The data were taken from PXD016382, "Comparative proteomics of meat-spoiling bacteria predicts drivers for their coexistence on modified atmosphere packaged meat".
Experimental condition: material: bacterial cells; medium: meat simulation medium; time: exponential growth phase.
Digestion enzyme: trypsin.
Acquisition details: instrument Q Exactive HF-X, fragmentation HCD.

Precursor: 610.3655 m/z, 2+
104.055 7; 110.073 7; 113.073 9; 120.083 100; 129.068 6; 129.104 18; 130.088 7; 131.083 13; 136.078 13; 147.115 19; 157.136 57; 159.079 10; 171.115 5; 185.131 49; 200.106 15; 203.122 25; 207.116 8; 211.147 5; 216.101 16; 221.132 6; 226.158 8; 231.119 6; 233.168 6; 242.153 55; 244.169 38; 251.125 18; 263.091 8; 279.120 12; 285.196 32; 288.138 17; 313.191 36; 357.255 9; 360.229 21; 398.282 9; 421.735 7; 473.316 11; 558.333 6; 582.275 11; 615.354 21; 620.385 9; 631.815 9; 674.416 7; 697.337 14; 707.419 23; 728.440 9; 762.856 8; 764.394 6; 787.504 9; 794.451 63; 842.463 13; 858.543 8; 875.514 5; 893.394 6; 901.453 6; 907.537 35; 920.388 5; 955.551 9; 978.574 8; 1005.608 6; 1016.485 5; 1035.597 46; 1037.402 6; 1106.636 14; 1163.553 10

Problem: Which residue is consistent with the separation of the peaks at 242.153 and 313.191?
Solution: Here the gap is 71.038, a match for alanine (A) with its residue mass of 71.037.

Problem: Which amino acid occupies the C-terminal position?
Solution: Lysine, K.

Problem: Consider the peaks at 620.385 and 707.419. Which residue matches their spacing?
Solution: Measured gap 87.034 versus residue mass 87.032: a match to serine (S).

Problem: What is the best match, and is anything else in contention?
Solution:
* LAGALSSFLNVK (0.99)

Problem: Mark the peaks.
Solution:
imm(F) 120.08
internal-AG 129.07
y1-H2O 129.10
y1-NH3 130.09
y1 147.12
a2 157.14
b2 185.13
internal-AGA 200.11
b3 242.15
a4 285.20
b4 313.19
y3 360.23
y4 473.32
y5 620.39
y6 707.42
y7 794.45
y8 907.54
y9 978.57
y10 1035.60
y11 1106.64
Likely co-fragmented peptide: GTFMMVFDHYEDLPK, 3+, precursor 610.62. Ions: b2 159.08, y2 244.17, y3 357.26, y6 764.39, y7 901.45, y8 1016.49, y9 1163.55